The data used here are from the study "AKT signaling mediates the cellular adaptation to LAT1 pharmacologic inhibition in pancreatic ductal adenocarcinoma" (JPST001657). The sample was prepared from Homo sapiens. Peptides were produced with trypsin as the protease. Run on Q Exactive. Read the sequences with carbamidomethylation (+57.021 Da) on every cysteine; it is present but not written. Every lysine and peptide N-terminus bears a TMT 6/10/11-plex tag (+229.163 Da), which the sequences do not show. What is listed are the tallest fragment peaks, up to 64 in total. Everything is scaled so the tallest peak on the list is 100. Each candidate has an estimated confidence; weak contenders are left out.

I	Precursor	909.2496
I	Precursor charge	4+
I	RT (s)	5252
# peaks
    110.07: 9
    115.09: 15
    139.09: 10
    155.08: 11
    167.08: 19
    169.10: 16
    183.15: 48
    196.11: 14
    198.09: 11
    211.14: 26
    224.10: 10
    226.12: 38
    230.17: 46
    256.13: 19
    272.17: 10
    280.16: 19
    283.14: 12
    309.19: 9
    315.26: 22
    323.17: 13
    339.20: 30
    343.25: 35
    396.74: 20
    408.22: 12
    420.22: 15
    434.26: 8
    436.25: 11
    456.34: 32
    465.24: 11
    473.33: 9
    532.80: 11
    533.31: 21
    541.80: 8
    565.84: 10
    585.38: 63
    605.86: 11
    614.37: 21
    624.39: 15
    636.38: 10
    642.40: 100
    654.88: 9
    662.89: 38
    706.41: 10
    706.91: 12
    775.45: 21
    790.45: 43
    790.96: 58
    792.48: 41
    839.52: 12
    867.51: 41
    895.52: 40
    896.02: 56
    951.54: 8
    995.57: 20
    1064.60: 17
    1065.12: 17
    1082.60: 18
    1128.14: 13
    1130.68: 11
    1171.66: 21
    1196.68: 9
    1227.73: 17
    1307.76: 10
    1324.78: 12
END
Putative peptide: ILEGPQQSLSGS(+79.97)PLQPIPASPPPQIPPGLRPR (0.65) or ILEGPQQSLS(+79.97)GSPLQPIPASPPPQIPPGLRPR (0.25)
These differ only in where the modification sits.
Protein match: DNA-directed RNA polymerase I subunit RPA34 (POLR1G, O15446); Location: 117-148; Species: Homo sapiens; Measured neutral mass: 3632.969 Da
Explained peaks (top candidate):
| m/z | ion |
|---|---|
| 155.08 | internal-GP |
| 169.10 | internal-PA |
| 183.15 | internal-PL-CO |
| 211.14 | internal-PL |
| 226.12 | internal-PQ |
| 230.17 | cleaved tag |
| 256.13 | internal-PAS |
| 272.17 | y2 |
| 283.14 | internal-GPQ |
| 315.26 | a1 |
| 323.17 | internal-PPQ |
| 339.20 | internal-PLQ |
| 343.25 | b1 |
| 396.74 | y7++ |
| 420.22 | internal-PPPQ |
| 436.25 | internal-PLQP |
| 456.34 | b2 |
| 533.31 | internal-PPPQI |
| 565.84 | y10++ |
| 585.38 | b3 |
| 605.86 | y11-NH3++ |
| 614.37 | y11++ |
| 624.39 | b4-H2O |
| 642.40 | b4 |
| 662.89 | y12++ |
| 706.41 | y13++ |
| 706.91 | y13++ M+1 |
| 775.45 | y7-NH3 |
| 790.45 | y15++ |
| 790.96 | y15++ M+1 |
| 792.48 | y7 |
| 839.52 | a6 |
| 867.51 | b6 |
| 895.52 | y17++ |
| 896.02 | y17++ M+1 |
| 995.57 | b7 |
| 1064.60 | b8-H2O |
| 1082.60 | b8 |
| 1130.68 | y10 |
| 1227.73 | y11 |
| 1307.76 | y12-NH3 |
| 1324.78 | y12 |